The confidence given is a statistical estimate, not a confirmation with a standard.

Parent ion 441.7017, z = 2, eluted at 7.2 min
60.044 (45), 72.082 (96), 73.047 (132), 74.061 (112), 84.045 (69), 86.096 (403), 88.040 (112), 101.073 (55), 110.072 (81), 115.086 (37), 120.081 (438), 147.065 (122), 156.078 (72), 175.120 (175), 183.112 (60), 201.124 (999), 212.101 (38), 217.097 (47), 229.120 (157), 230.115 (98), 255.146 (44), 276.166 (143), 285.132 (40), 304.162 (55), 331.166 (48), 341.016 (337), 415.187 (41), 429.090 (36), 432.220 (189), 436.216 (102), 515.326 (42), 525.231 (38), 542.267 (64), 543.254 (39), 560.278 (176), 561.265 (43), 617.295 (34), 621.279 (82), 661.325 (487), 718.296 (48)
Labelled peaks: y1+ = 175.120, y2+ = 276.166, y5+ = 621.279, y6-NH3+ = 718.296, imm(T) = 74.061, imm(E-H2O) = 84.045, imm(D) = 88.040, imm(F) = 120.081
Peptide call: FNTEDTR - uncertain, 50%
Neutral mass: 881.389 Da

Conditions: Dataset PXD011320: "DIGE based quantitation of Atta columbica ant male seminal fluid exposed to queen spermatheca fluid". The study asks which protein-level interactions mediate sperm competition and sperm preservation in the leaf-cutting ant Atta colombica. Pooled male seminal fluid was either kept un-inseminated or artificially inseminated into virgin queens and recovered from the spermatheca after 30 min or 12 h (4 biological replicates each), and compared by 2D DIGE. Differentially abundant gel spots were excised and identified by LC-MS/MS. The protein sample was treated with trypsin for digestion. Spectra from 6550 iFunnel Q-TOF LC/MS.